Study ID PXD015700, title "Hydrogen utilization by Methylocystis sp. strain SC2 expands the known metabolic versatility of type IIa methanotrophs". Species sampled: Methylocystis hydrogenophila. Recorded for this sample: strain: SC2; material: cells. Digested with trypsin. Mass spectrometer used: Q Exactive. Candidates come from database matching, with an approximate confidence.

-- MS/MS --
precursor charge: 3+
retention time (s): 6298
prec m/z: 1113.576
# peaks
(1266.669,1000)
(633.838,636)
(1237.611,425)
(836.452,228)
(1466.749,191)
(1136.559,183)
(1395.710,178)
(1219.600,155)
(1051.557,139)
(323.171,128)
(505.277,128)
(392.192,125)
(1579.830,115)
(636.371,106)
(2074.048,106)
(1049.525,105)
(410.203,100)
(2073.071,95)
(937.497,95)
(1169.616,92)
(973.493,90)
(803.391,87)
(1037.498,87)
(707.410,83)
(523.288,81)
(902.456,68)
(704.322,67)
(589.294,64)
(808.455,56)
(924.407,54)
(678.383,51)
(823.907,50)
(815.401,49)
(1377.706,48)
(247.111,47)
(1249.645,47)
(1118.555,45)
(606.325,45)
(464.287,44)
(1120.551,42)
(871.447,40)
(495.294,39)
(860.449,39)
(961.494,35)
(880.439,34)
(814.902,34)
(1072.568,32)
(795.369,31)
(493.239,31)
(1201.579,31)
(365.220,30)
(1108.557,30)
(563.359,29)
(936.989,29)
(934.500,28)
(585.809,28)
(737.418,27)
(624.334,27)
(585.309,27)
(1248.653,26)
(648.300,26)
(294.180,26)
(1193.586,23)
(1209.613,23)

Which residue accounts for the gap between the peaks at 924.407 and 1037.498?
The spacing of 113.091 matches leucine or isoleucine (L/I), whose residue mass is 113.084.

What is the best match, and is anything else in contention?
EFGADKFEIVTPPQSILAEPPVAVVDANADAK, 99%

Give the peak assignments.
294.180 is PPV internal, 323.171 is PPQ internal, 365.220 is PPVA internal, 410.203 is PPQS internal, 464.287 is PPVAV internal, 523.288 is PPQSI internal, 563.359 is PPVAVV internal, 585.309 is y12++, 585.809 is y12++ isotope, 589.294 is y6, 633.838 is y13++, 636.371 is PPQSIL internal, 648.300 is b6, 704.322 is y7, 795.369 is b7, 803.391 is y8, 814.902 is b15-H2O++, 815.401 is b15-NH3++, 823.907 is b15++, 871.447 is b16-H2O++, 880.439 is b16++, 902.456 is y9, 924.407 is b8, 936.989 is b17++, 973.493 is y10, 1037.498 is b9, 1051.557 is y21++, 1072.568 is y11, 1118.555 is b10-H2O, 1136.559 is b10, 1169.616 is y12, 1209.613 is a11, 1219.600 is b11-H2O, 1237.611 is b11, 1248.653 is y13-H2O, 1249.645 is y13-NH3, 1266.669 is y13, 1377.706 is y14-H2O, 1395.710 is y14, 1466.749 is y15, 1579.830 is y16, 2073.071 is b19

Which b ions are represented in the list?
b6, b7, b8, b9, b10, b11, b15, b16, b17 and b19.